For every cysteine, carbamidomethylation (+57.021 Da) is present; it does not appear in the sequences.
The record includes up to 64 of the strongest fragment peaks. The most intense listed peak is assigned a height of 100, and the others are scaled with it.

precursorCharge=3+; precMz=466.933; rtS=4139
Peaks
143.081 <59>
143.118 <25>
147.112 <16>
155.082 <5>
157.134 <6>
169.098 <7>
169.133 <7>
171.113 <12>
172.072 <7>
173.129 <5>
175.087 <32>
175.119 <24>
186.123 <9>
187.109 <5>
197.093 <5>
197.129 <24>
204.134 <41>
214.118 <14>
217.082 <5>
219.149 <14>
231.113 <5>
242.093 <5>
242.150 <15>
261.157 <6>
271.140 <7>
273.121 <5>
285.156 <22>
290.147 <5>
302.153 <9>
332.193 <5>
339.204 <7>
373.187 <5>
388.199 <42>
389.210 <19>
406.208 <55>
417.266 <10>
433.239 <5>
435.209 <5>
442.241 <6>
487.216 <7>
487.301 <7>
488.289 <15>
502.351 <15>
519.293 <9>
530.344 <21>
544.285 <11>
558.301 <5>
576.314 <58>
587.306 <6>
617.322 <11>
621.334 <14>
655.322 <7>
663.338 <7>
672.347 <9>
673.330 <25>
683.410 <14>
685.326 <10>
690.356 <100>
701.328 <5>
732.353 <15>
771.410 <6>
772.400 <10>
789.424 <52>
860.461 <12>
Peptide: HSHLQLPVGPVSK (60%)
Precursor neutral mass: 1397.777 Da
Fragment annotation: 147.112 is y1, 683.410 is y7, 302.153 is b5(2+)

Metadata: Material from Rattus norvegicus was analysed. Sample details: strain: Sprague-Dawley; material: liver; treatment: none (standard diet alone); dose: 0 mg/kg body weight; medium: standard diet; time: 12 weeks. Proteins were digested with trypsin. Measured on Q Exactive (HCD).